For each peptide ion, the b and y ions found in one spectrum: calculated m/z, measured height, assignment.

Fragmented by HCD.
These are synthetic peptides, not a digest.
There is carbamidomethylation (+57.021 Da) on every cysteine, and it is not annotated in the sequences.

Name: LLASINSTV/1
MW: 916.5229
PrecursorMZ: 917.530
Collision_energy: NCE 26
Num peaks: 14
219.134 94 y2
227.175 323 b2
298.213 303 b3
306.166 53 y3
385.245 999 b4
420.209 346 y4
498.329 552 b5
533.293 298 y5
612.372 565 b6
620.325 285 y6
691.362 360 y7
699.404 473 b7
800.451 237 b8
804.446 38 y8

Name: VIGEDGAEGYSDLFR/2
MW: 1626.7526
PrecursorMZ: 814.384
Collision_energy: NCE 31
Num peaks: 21
175.119 113 y1
213.160 333 b2
270.181 146 b3
322.187 85 y2
399.224 34 b4
435.271 226 y3
514.251 33 b5
550.298 52 y4
637.330 202 y5
642.309 20 b7
764.849 22 y14(2+)
771.352 17 b8
800.394 148 y6
857.415 741 y7
986.458 577 y8
1057.495 173 y9
1114.516 601 y10
1229.543 486 y11
1358.586 70 y12
1415.607 999 y13
1528.691 16 y14

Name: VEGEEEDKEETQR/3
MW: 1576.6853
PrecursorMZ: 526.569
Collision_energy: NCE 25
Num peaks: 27
175.119 4 y1
202.616 1 y3(2+)
229.118 177 b2
286.140 7 b3
303.178 2 y2
331.659 1 y5(2+)
395.706 7 y6(2+)
404.225 12 y3
415.182 5 b4
453.220 16 y7(2+)
517.741 11 y8(2+)
523.220 2 b9(2+)
533.268 11 y4
544.225 1 b5
582.262 45 y9(2+)
587.741 2 b10(2+)
646.784 19 y10(2+)
662.310 15 y5
673.268 3 b6
675.294 999 y11(2+)
739.816 375 y12(2+)
788.294 2 b7
790.405 7 y6
905.432 5 y7
916.389 2 b8
1034.475 2 y8
1163.517 1 y9